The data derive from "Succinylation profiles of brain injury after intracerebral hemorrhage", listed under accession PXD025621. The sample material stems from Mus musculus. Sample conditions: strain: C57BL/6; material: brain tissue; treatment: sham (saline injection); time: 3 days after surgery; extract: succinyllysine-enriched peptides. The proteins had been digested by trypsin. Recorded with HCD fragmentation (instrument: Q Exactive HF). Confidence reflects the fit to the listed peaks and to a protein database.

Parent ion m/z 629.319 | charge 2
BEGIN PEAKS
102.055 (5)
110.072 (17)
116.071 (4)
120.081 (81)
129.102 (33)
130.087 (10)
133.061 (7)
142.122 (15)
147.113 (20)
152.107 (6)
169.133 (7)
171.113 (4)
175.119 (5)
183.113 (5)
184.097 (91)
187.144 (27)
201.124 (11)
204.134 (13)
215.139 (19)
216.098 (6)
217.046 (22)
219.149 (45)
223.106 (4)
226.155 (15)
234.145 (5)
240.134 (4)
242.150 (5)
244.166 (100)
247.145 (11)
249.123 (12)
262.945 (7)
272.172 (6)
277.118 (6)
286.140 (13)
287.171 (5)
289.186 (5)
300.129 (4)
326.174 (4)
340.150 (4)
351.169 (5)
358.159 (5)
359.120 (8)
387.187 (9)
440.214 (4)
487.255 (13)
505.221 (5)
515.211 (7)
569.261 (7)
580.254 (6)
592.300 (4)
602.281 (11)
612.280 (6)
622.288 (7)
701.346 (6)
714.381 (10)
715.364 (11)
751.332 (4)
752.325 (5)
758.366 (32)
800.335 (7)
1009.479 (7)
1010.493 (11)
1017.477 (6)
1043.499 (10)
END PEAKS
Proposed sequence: LTGK[+100.0160]GVDQDPK - 0.99
Calculated monoisotopic mass: 1256.6248 Da
Share of listed intensity explained: 36%
Cleavages seen: 7 of 10
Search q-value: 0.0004
Precursor neutral mass: 1256.623 Da
Order taken from the database: L1-T2, G3-K4, Q8-D9
Marked peaks:
147.11: y1
244.17: y2
487.26: y4
602.28: y5
701.35: y6
758.37: y7
1043.50: y9
215.14: b2
129.10: y1-H2O
130.09: y1-NH3
226.16: y2-H2O
187.14: a2
359.12: internal DQD
387.19: internal TGK[+100.0160]